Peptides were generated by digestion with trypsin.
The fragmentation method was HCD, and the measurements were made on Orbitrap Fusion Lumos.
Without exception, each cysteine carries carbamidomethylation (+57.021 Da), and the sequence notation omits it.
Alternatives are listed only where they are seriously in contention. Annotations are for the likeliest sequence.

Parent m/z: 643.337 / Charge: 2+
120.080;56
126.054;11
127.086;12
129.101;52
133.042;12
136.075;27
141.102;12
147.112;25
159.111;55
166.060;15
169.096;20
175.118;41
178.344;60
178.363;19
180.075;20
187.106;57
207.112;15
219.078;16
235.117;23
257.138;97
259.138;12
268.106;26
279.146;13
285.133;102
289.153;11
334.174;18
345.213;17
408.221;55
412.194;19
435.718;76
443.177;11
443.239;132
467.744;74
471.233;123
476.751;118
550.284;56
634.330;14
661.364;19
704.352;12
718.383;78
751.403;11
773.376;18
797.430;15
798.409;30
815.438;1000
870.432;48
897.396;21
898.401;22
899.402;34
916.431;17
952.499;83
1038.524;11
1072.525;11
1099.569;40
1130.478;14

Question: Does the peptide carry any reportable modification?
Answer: No.

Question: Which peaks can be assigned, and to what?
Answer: y1 +R = 175.118, y6 = 661.364, y7 +G = 718.383, y8 +P = 815.438, y8(2+) = 408.221, y9 +H = 952.499, y9(2+) = 476.751, y10 +F = 1099.569, y10(2+) = 550.284, b2 +SV = 187.106, b3 +F = 334.174, b4 +H = 471.233, y2-NH3 = 259.138, y8-H2O = 797.430, y8-NH3 = 798.409, y9-H2O(2+) = 467.744, b2-H2O = 169.096, a2 = 159.111, a4 = 443.239, precursor-H2O(2+) = 634.330, internal HP = 235.117, internal FH-CO = 257.138, internal FH = 285.133, imm(F) = 120.080

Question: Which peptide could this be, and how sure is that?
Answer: SVFHPGSNIATR
How sure: 99%
Other possibilities: none found

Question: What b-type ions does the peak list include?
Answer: b2, b3 and b4.

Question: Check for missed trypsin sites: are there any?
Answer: No, none.

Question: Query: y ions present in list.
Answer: y1, y6, y7, y8, y9 and y10.